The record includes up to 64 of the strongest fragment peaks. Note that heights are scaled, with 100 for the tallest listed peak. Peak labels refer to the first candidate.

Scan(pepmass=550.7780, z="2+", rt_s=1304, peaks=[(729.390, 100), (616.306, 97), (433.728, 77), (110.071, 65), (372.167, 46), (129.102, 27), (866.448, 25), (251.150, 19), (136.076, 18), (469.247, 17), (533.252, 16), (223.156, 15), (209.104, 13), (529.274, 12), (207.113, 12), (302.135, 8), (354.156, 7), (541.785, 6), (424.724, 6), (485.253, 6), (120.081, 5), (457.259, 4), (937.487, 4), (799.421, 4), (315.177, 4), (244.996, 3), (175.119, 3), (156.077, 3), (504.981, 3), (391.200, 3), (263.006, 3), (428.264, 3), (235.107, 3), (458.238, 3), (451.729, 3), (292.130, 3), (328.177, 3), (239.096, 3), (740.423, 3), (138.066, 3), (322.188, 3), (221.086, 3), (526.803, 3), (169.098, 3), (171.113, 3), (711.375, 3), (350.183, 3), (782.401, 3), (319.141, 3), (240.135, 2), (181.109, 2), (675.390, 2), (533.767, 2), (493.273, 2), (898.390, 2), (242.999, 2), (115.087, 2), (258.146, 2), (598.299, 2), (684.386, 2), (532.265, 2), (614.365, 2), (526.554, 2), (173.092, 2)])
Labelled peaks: 302.135 is y3 +PAD; 458.238 is y4 +R; 529.274 is y5 +A; 616.306 is y6 +S; 729.390 is y7 +L; 866.448 is y8 +H; 433.728 is y8^2; 937.487 is y9 +A; 469.247 is y9^2; 235.107 is b2 +YA; 372.167 is b3 +H; 485.253 is b4 +L; 799.421 is b7 +SAR; 598.299 is y6-H2O; 711.375 is y7-H2O; 424.724 is y8-H2O^2; 354.156 is b3-H2O; 782.401 is b7-NH3; 207.113 is a2; 457.259 is a4; 169.098 is internal-PA; 181.109 is internal-AH-CO; 209.104 is internal-AH; 223.156 is internal-HL-CO; 251.150 is internal-HL; 315.177 is internal-SAR; 322.188 is internal-AHL; 428.264 is internal-LSAR; 110.071 is imm. H; 136.076 is imm. Y
Peptide call: YAHLSARPAD
Probability correct: 99%
Theoretical neutral mass: 1099.5411 Da; Mass error: +0.4 ppm; Explained intensity: 81%; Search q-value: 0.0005; Taxon: Homo sapiens; Precursor neutral mass: 1099.541 Da

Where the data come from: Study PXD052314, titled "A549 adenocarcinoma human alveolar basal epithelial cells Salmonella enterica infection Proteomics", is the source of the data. The study covers Escherichia coli and Homo sapiens. Sample details: strain: A549; material: cells. The workflow contained no protease digestion step. Instrument: Orbitrap Exploris 480 (fragmentation by HCD).